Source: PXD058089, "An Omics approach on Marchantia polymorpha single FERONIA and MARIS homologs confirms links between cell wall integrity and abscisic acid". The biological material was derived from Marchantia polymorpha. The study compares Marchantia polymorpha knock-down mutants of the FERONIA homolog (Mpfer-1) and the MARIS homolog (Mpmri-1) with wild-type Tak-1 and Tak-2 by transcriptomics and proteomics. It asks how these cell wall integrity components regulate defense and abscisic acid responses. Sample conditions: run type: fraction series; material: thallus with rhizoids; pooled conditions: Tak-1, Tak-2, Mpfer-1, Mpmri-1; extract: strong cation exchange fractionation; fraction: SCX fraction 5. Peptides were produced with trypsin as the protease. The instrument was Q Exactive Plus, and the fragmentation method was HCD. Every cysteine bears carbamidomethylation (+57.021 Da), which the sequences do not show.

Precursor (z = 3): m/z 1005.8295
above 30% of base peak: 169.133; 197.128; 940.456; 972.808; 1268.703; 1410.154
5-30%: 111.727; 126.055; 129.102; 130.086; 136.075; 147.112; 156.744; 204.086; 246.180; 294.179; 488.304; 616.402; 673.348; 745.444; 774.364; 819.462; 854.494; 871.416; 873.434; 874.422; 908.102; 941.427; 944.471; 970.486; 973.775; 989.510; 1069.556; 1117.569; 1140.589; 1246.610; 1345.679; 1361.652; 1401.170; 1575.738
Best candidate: VPPPTYESVVAQTADDVEQEDEKEIVK, confident, 99%
Elemental formula: C131H207N31O50; Explained intensity: 70%; Bond coverage: 17 of 26; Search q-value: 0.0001; Measured neutral mass: 3014.467 Da; Order not fixed by the main ion series: P4-S8, Q12-A14, E20-D21, E24-I25
Peaks accounted for: 147.112 = y1; 246.180 = y2; 488.304 = y4; 616.402 = y5; 745.444 = y6; 989.510 = y8; 1117.569 = y9; 1246.610 = y10; 1345.679 = y11; 673.348 = y11(2+); 1575.738 = y13; 1361.652 = y24(2+); 908.102 = y24(3+); 940.456 = y25(3+); 972.808 = y26(3+); 197.128 = b2; 294.179 = b3; 871.416 = b8; 970.486 = b9; 1069.556 = b10; 1140.589 = b11; 129.102 = y1-H2O; 130.086 = y1-NH3; 1401.170 = y25-H2O(2+); 169.133 = a2; 136.075 = immonium Y